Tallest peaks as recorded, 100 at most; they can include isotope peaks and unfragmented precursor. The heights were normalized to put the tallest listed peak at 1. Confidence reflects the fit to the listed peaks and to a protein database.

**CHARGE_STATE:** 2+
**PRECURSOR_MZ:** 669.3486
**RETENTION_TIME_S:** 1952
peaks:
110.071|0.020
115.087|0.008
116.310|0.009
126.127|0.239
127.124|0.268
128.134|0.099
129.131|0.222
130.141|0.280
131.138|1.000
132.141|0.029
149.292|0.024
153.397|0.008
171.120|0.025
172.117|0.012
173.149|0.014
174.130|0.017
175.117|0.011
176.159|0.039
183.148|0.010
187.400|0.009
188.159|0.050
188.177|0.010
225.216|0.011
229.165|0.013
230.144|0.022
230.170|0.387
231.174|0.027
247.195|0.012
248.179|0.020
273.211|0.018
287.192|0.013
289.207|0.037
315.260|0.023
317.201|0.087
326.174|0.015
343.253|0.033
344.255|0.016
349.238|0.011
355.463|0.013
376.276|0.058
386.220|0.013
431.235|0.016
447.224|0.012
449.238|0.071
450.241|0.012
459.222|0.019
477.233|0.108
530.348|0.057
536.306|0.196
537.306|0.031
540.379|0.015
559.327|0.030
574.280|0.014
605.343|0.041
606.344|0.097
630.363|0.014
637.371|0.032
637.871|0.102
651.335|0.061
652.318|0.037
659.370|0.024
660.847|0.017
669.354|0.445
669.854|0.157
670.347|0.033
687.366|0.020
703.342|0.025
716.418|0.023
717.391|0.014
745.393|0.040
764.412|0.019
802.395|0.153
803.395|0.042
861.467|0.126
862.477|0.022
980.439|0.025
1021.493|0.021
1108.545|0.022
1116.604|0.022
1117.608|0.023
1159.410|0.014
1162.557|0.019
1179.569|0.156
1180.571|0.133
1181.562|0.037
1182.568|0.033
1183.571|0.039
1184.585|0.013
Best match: [+229.1629]-SC[+57.0215]PLDC[+57.0215]K[+229.1629]
Reliability: 99%
Modifications: a TMT 6/10/11-plex tag on the N-terminus, carbamidomethylation on C2, carbamidomethylation on C6 and a TMT 6/10/11-plex tag on K7; Formula: C50[13C]8H98N12[15N]2O17S2; Share of listed intensity explained: 73%; Bonds covered: 6 of 6; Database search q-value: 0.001; Species: Homo sapiens; Measured neutral mass: 1336.683 Da; Order not fixed by the main ion series: none
Assignments: 376.28: y1 +K[+229.1629] | 536.31: y2 +C[+57.0215] | 651.34: y3 +D | 764.41: y4 +L | 861.47: y5 +P | 431.24: y5(2+) | 1021.49: y6 +C[+57.0215] | 317.20: b1 +[+229.1629]-S | 477.23: b2 +C[+57.0215] | 574.28: b3 +P | 687.37: b4 +L | 802.40: b5 +D | 459.22: b2-H2O | 289.21: a1 | 449.24: a2 | 659.37: a4 | 660.85: p-NH3(2+) | 669.35: p(2+) | 230.17: whole tag | 126.13: reporter ion | 127.12: reporter ion | 128.13: reporter ion | 129.13: reporter ion | 130.14: reporter ion | 131.14: reporter ion | 132.14: reporter ion isotope | 231.17: whole tag isotope | 450.24: a2 isotope | 537.31: y2 isotope | 669.85: p(2+) isotope | 803.40: b5 isotope | 862.48: y5 isotope

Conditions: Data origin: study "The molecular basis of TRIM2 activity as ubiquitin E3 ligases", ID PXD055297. Organisms in this study: Homo sapiens and Mus musculus. Sample details: method: TMT isobaric labelling, high pH reversed-phase fractionation, nanoLC-MS/MS DDA; fraction: fraction 10. Proteolysis: trypsin. Fragmentation | HCD.